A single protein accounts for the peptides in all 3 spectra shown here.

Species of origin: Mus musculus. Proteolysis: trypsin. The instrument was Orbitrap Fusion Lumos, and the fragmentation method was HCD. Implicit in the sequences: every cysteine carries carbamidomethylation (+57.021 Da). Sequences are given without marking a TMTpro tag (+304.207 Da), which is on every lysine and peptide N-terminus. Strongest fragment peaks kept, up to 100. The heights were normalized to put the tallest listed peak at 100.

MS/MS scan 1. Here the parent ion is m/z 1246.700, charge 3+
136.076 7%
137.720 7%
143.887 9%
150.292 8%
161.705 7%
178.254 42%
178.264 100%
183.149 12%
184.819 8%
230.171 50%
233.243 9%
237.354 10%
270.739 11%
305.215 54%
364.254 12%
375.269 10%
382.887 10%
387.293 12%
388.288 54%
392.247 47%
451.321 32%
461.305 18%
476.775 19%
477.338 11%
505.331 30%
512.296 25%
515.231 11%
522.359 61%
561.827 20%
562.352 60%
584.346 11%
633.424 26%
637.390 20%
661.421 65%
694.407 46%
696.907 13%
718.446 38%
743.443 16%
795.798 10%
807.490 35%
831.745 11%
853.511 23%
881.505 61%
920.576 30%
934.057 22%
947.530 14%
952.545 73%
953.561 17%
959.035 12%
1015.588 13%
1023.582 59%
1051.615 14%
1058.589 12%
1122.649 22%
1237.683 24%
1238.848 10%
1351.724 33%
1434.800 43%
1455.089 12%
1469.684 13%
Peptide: SLGVGYAAVDNPIFYKPNTAMLLGDAK
Reliability: 0.99
Annotation: y1 at 451.32, y2 at 522.36, y3 at 637.39, y4 at 694.41, y5 at 807.49, y6 at 920.58, y7 at 1051.62, y8++ at 561.83, y11 at 1434.80, y12++ at 934.06, y13++ at 1015.59, b1 at 392.25, b2 at 505.33, b3 at 562.35, b4 at 661.42, b5 at 718.45, b6 at 881.51, b7 at 952.55, b8 at 1023.58, b9 at 1122.65, b10 at 1237.68, b11 at 1351.72, a1 at 364.25, a2 at 477.34, a4 at 633.42, a6 at 853.51, int(PNTAM) at 515.23, int(FYK) at 743.44, imm(Y) at 136.08, tag ion at 305.22

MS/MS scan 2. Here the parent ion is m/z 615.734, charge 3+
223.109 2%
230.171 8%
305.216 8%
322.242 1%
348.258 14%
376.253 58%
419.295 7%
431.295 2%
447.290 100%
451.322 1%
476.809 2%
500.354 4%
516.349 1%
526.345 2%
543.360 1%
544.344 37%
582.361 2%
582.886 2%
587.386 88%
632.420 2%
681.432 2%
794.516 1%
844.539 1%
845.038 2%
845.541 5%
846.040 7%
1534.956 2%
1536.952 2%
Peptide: SKQVIVMK
Reliability: 0.99
Annotation: y1 at 451.32, y2 at 582.36, y3 at 681.43, y4 at 794.52, b3++ at 476.81, b4++ at 526.35, b5++ at 582.89, b6++ at 632.42, tag ion at 305.22

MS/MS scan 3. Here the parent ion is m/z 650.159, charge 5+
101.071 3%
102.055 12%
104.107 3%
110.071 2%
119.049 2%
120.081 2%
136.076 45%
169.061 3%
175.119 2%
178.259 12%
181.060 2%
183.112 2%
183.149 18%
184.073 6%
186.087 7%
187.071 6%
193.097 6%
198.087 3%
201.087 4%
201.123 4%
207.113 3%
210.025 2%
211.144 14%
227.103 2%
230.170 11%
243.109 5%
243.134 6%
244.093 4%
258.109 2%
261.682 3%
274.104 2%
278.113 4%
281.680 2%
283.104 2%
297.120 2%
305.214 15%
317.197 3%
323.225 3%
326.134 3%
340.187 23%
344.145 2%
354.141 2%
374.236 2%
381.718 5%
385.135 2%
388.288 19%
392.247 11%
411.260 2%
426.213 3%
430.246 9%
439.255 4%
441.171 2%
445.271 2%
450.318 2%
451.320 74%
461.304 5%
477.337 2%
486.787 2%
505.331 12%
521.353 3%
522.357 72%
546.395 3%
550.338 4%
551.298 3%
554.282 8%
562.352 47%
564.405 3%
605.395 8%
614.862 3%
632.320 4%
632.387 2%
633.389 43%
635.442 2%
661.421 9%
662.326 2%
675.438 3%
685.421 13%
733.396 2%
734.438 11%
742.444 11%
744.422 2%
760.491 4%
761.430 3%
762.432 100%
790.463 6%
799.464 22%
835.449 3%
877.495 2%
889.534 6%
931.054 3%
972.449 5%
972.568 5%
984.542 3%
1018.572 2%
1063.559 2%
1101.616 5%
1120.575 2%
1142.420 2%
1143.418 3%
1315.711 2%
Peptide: SLGAEPLEVDLKESGEGQGGYAK
Reliability: 0.99
Annotation: y1 at 451.32, y2 at 522.36, y2++ at 261.68, y3 at 685.42, y4 at 742.44, y5 at 799.46, y7 at 984.54, b1 at 392.25, b2 at 505.33, b3 at 562.35, b4 at 633.39, b5 at 762.43, b7 at 972.57, b8 at 1101.62, b10 at 1315.71, b12++ at 931.05, b5-H2O at 744.42, a2 at 477.34, a4 at 605.40, a5 at 734.44, int(GE-H2O) at 169.06, int(PL-CO) at 183.15, int(GQ) at 186.09, int(GE) at 187.07, int(AE) at 201.09, int(PL) at 211.14, int(EP) at 227.10, int(GQG) at 243.11, int(LE) at 243.13, int(GEG) at 244.09, int(GAE) at 258.11, int(ESG) at 274.10, int(GGY) at 278.11, int(EVD-H2O) at 326.13, int(EPL) at 340.19, int(EVD) at 344.15, int(PLEV) at 439.26, int(LK) at 546.40, int(PLEVD) at 554.28, int(DLK) at 661.42, int(LKE) at 675.44, int(VDLK) at 760.49, int(DLKE) at 790.46, imm(Q) at 101.07, imm(E) at 102.06, imm(Y) at 136.08, tag ion at 305.21

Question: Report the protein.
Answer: NAD(P) transhydrogenase, mitochondrial (Nnt, Q61941).

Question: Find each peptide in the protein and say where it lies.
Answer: SLGAEPLEVDLKESGEGQGGYAK (268-290), SKQVIVMK (1035-1042), SLGVGYAAVDNPIFYKPNTAMLLGDAK (1044-1070).

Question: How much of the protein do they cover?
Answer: covered=58; length=1086 residues; coverage=5%